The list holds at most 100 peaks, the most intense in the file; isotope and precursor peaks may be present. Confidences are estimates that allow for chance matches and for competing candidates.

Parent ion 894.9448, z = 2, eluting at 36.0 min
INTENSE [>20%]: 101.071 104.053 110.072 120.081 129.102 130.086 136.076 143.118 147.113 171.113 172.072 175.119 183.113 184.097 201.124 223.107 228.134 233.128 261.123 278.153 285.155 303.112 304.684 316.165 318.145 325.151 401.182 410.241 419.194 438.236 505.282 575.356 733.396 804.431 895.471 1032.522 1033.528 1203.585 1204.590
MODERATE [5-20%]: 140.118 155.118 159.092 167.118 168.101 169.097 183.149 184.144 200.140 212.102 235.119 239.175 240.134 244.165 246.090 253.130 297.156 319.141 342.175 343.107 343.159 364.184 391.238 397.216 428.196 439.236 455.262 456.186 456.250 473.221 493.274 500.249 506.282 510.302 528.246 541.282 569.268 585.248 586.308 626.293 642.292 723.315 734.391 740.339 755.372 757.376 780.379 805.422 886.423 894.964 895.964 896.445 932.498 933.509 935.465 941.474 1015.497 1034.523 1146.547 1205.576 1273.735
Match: IGLGNMGNPMAK(+100.02)NLMK [highly likely, 90%]
Modifications: succinylation on K12 | Monoisotopic mass: 1787.8732 Da | Precursor mass error: +1.0 ppm | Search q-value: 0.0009 | Organism: Mus musculus | Termini: one end was not made by the enzyme
Assigned peaks: y(1) (147.113), y(2) (278.153), y(3) (391.238), y(4) (505.282), y(5) (733.396), y(6) (804.431), y(7) (935.465), y(8) (1032.522), y(10) (1203.585), b(2) (171.113), b(5) (455.262), b(6) (586.308), b(8) (757.376), y(1)-H2O (129.102), y(1)-NH3 (130.086), y(2)-NH3 (261.123), y(8)-NH3 (1015.497), b(5)-NH3 (438.236), b(7)-NH3 (626.293), b(8)-NH3 (740.339), a(2) (143.118), prec-NH3++ (886.423), int GLG (228.134), int LGN (285.155), int GNM (303.112), int GLGN (342.175), int PMAK(+100.02) (528.246), int PMAK(+100.02)N (642.292), int PMAK(+100.02)NL (755.372), imm(M) (104.053), b(5)-NH3 13C (439.236), y(4) 13C (506.282), y(8) 13C (1033.528), y(8) 13C2 (1034.523), y(10) 13C (1204.590)

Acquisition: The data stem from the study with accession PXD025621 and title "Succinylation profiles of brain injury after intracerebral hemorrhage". The biological source of the sample is Mus musculus. Experimental condition: strain: C57BL/6; material: brain tissue; treatment: sham (saline injection); time: 3 days after surgery; extract: succinyllysine-enriched peptides. Digest: trypsin. Precursors were fragmented using HCD; instrument: Q Exactive HF.